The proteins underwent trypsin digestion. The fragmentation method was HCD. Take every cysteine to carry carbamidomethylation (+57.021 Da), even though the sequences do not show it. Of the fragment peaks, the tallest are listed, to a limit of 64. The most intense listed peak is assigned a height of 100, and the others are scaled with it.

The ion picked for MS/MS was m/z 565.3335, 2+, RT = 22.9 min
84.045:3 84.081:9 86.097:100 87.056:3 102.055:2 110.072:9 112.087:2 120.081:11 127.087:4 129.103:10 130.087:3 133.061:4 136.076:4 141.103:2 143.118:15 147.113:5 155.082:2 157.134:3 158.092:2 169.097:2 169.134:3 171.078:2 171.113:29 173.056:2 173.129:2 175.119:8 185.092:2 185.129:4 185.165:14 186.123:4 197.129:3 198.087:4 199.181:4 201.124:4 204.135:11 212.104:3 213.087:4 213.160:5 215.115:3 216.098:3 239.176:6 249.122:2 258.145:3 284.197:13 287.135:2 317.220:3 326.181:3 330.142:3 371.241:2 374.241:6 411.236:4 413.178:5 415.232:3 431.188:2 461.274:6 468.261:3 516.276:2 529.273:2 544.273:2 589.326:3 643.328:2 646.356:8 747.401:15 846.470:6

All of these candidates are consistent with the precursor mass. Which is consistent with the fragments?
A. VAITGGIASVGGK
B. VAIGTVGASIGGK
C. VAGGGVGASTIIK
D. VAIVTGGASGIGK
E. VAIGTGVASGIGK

D, peptide VAIVTGGASGIGK. Matched b and y ions by option: 5 for A, 8 for B, 2 for C, 11 for D and 8 for E.

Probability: 0.99
Fragment assignments: 86.097 -> Imm-L/I, 171.113 -> b2, 747.401 -> y9, 143.118 -> a2, 185.165 -> int(IV-CO), 284.197 -> b3, 204.135 -> y2, 129.103 -> y1-H2O, 84.081 -> Imm-K-NH3, 646.356 -> y8, 846.470 -> y10, 374.241 -> y4, 461.274 -> y5, 213.160 -> int(IV), 147.113 -> y1, 201.124 -> int(VT), 198.087 -> int(TGG-H2O), 185.129 -> int(AI), 186.123 -> y2-H2O, 317.220 -> y3, 157.134 -> int(AI-CO), 216.098 -> int(TGG), 130.087 -> y1-NH3, 589.326 -> y7, 258.145 -> y6-NH3++, 173.129 -> int(VT-CO), 287.135 -> int(TGGA)